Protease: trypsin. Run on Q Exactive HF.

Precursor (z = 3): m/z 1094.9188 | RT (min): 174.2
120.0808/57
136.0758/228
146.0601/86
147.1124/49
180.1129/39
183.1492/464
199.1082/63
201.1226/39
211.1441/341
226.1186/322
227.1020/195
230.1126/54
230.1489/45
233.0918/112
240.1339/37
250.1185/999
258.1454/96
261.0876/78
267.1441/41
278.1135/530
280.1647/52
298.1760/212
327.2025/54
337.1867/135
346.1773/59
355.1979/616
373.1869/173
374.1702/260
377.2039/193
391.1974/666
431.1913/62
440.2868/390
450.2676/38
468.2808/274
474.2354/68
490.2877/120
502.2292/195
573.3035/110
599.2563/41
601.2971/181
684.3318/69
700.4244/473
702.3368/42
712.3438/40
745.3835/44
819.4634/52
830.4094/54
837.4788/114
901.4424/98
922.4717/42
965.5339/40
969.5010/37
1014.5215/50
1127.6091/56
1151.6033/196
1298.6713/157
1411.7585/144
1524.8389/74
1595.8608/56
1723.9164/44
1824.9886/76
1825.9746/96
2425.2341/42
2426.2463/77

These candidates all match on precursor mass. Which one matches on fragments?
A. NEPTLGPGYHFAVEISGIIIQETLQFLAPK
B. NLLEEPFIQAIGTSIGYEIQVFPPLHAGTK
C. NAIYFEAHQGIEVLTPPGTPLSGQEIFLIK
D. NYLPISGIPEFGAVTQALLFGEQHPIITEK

D fits best. b and y ions matched in the spectrum: 1 for A, 1 for B, 2 for C and 17 for D.

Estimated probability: 99%
Annotated peaks:
- 120.0808: F immonium
- 136.0758: Y immonium
- 147.1124: y1
- 183.1492: int LP-CO
- 199.1082: int PE-CO
- 201.1226: int IS
- 211.1441: int LP
- 227.1020: int PE
- 230.1126: int TQ
- 250.1185: a2
- 258.1454: y2-H2O
- 261.0876: b2-NH3
- 278.1135: b2
- 280.1647: int PIS-H2O
- 298.1760: int PIS
- 355.1979: int PISG
- 373.1869: b3-H2O
- 374.1702: b3-NH3
- 377.2039: y3
- 391.1974: b3
- 431.1913: int PEFG
- 468.2808: int PISGI
- 490.2877: y4
- 502.2292: int PEFGA
- 601.2971: int PEFGAV
- 700.4244: y6
- 745.3835: b7
- 819.4634: y7-H2O
- 837.4788: y7
- 965.5339: y8
- 1151.6033: y10
- 1298.6713: y11
- 1411.7585: y12
- 1524.8389: y13
- 1595.8608: y14
- 1723.9164: y15
- 1824.9886: y16
- 2425.2341: y22
- 2426.2463: y22+i